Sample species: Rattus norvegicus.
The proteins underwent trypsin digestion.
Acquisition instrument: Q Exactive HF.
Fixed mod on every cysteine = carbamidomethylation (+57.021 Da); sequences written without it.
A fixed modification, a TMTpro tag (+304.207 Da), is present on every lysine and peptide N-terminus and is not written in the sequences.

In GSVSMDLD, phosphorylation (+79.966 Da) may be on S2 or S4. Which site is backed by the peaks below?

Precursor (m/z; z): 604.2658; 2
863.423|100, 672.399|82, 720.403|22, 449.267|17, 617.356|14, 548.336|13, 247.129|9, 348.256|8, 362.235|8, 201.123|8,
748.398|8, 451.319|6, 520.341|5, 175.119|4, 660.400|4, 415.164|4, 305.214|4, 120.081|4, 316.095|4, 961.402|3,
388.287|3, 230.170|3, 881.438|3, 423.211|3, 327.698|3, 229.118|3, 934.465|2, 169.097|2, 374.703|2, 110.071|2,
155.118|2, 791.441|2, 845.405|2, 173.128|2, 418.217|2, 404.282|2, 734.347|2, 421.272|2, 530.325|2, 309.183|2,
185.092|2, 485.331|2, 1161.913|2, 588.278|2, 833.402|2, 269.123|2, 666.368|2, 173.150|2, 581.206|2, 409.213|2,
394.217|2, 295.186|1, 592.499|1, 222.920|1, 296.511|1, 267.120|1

There is a fit between b2 at 449.267 and b3 at 548.336 and S4, and none between b2 at 449.267 and b3 at 548.336 and S2. site: S4 | peptide: GSVS[+79.9663]MDLD.

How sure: 0.99
Ion assignments:
247.129	y2
362.235	b1
449.267	b2
548.336	b3
961.402	b6
229.118	y2-H2O
530.325	b3-H2O
617.356	b4-H3PO4
748.398	b5-H3PO4
863.423	b6-H3PO4
421.272	a2
520.341	a3
305.214	intact tag